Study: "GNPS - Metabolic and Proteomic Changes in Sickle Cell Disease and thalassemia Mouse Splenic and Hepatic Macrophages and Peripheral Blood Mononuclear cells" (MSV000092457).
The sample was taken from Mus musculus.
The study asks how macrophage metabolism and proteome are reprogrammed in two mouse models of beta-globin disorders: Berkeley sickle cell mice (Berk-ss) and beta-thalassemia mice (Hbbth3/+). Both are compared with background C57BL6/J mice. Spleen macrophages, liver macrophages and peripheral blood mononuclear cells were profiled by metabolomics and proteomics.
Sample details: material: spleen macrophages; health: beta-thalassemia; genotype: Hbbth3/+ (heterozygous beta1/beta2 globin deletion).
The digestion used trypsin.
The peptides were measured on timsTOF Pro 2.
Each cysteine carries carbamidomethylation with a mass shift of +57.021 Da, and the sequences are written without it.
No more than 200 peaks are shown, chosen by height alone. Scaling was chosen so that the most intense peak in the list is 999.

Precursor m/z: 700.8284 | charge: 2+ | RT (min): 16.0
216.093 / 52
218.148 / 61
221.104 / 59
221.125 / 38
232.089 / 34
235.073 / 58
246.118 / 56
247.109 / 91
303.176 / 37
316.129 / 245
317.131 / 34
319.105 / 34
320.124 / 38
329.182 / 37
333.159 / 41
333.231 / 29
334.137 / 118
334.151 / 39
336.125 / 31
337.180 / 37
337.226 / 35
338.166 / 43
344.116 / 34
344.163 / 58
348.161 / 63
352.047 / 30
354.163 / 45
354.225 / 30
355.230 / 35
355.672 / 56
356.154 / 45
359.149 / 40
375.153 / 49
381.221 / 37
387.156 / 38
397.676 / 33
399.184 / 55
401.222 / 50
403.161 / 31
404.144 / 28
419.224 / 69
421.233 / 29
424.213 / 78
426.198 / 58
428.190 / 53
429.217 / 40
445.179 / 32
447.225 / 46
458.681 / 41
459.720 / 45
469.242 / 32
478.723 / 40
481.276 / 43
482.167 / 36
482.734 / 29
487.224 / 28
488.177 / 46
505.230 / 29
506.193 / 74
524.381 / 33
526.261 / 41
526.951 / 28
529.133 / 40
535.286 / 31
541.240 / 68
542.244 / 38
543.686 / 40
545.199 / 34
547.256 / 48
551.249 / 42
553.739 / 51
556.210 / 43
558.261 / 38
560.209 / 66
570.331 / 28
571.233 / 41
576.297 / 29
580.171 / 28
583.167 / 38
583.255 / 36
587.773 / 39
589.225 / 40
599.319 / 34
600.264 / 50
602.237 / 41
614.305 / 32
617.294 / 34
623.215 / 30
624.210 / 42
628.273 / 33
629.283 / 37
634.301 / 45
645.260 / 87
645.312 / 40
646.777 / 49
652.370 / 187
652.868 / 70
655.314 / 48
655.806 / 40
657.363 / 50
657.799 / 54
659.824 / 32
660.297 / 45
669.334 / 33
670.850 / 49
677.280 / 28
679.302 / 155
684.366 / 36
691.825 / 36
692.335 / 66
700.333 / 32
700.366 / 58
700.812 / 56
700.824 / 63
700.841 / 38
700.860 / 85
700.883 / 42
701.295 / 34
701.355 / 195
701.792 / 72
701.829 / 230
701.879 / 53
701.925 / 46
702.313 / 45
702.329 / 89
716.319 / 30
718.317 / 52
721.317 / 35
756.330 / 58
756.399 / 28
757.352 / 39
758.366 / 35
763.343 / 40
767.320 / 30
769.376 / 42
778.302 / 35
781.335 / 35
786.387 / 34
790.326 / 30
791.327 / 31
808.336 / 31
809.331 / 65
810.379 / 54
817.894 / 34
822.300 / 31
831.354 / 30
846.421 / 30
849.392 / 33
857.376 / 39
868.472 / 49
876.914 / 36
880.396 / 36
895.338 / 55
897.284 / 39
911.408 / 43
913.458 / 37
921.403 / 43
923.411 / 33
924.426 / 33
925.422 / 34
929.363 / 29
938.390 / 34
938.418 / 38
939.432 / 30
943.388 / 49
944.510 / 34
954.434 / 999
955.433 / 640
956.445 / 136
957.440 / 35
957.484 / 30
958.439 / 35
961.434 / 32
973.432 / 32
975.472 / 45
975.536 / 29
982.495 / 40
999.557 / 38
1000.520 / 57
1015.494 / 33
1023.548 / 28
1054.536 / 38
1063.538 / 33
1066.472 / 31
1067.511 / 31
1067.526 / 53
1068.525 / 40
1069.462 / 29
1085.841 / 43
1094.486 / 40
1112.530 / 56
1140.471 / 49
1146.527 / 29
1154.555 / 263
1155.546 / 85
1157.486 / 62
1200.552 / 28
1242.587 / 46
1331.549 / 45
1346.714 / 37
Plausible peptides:
* VM(+15.99)SLPTQSCAYK	99%
Modified residues: oxidation on M2; Chemical formula: C59H97N15O20S2; Precursor error: -3.8 ppm; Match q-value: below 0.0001; Protein: Syntaxin-binding protein 5 (Stxbp5, Q8K400); Position in protein: 926-937; Residues whose order the peaks leave open: V1-M2, C9-K12
Peak assignments:
mz,ion
247.109,b2
316.129,b3-H2O
317.131,b3-H2O M+1
319.105,int SCA
334.137,b3
429.217,b4-H2O
447.225,b4
482.167,int SCAY
526.261,b5-H2O
541.240,y4
542.244,y4 M+1
628.273,y5
645.260,int PTQSCA
691.825,precursor-H2O²⁺
700.824,precursor²⁺
756.330,y6
857.376,y7
954.434,y8
955.433,y8 M+1
956.445,b9-CH4SO
1067.511,y9